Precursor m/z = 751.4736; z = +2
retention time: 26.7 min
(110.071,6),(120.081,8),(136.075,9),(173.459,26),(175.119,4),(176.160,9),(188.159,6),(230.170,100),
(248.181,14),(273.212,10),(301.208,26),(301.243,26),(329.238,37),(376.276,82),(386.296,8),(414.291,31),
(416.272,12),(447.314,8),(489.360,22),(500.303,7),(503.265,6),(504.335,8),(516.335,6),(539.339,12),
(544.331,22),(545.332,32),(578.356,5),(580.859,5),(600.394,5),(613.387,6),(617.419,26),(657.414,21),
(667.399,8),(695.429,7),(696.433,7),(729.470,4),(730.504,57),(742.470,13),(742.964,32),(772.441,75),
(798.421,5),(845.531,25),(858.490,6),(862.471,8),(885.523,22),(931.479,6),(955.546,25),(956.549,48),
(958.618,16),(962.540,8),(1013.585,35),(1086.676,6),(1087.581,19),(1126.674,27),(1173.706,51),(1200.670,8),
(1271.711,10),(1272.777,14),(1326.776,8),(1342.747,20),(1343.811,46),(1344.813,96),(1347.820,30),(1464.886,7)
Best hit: [TMT6plex]-VSQLDIQIK[TMT6plex]
Reliability: firm, 99%
Mass error: +3.0 ppm; Backbone bonds with an ion: 8 of 8
Assigned peaks: y1 376.276 | y2 489.360 | y3 617.419 | y4 730.504 | y5 845.531 | y6 958.618 | y7 1086.676 | y8 1173.706 | b1 329.238 | b2 416.272 | b3 544.331 | b4 657.414 | b5 772.441 | b6 885.523 | b7 1013.585 | b8 1126.674 | y3-NH3 600.394 | y8-H2O++ 578.356 | a1 301.243 | a3 516.335 | parent-H2O++ 742.470 | parent-NH3++ 742.964 | cleaved tag 230.170
Further peaks fit a co-eluting peptide: [TMT6plex]-AIMPYGVYK[TMT6plex] (2+), giving b2 414.291 | y2 539.339 | b3 545.332 | y4 695.429 | y5 858.490 | b6 862.471 | y6 955.546

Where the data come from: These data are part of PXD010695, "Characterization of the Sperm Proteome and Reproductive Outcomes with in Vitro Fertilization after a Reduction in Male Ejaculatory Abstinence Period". Taxonomy: Homo sapiens. Experimental condition: material: sperm from semen; clinical group: normal. The peptides result from digestion with trypsin. Note that the data were acquired on Orbitrap Fusion with HCD fragmentation.